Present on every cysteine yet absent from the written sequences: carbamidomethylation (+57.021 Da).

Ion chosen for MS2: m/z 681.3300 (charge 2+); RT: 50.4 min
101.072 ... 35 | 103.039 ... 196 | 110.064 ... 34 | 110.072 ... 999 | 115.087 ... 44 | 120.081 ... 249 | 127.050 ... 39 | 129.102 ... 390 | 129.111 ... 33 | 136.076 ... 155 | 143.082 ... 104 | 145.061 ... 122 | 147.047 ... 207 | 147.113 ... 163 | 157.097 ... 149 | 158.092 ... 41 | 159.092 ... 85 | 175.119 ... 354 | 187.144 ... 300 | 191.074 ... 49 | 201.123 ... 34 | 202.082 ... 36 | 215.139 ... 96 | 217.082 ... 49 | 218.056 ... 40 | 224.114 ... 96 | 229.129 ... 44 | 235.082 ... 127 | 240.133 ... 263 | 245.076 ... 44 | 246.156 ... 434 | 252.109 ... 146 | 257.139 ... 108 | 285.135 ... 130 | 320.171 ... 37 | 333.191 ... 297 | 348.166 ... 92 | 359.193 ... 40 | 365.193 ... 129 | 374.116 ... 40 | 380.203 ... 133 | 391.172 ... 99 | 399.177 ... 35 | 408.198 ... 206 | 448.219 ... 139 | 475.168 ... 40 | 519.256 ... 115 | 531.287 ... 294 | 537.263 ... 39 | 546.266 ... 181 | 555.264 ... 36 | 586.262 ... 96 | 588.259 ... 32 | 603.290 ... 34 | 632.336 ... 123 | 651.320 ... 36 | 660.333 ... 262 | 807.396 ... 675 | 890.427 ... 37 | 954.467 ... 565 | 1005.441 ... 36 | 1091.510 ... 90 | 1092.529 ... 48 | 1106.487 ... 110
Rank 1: [Carbamyl]-LNHFFEGVEAR
Confidence: 90%
Modifications: carbamylation on the N-terminus; Formula: C61H88N18O18; Calculated mass: 1360.6524 Da; Mass error: -5.1 ppm; Share of listed intensity explained: 60%; Source protein: Exocyst complex component 1 (EXOC1, Q9NV70); Observed mass: 1360.645 Da; Residues whose order the peaks leave open: G7-E9
Peak annotations: 175.119 -> y1 | 246.156 -> y2 | 531.287 -> y5 | 660.333 -> y6 | 807.396 -> y7 | 954.467 -> y8 | 546.266 -> y9++ | 603.290 -> y10++ | 157.097 -> b1 | 408.198 -> b3 | 555.264 -> b4 | 158.092 -> y1-NH3 | 229.129 -> y2-NH3 | 257.139 -> y5-H2O++ | 391.172 -> b3-NH3 | 129.102 -> a1 | 380.203 -> a3 | 224.114 -> int(NH-CO) | 252.109 -> int(NH) | 285.135 -> int(HF) | 399.177 -> int(NHF) | 110.072 -> Imm-H | 120.081 -> Imm-F

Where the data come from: Sample: Homo sapiens. Sample details: material: lung tissue; clinical group: lung squamous cell carcinoma tumor; method: label-free LC-MS/MS, Q Exactive, basic reversed-phase fractionation; fraction: bRPLC fraction 12. The peptides result from digestion with trypsin. Fragmentation type: HCD.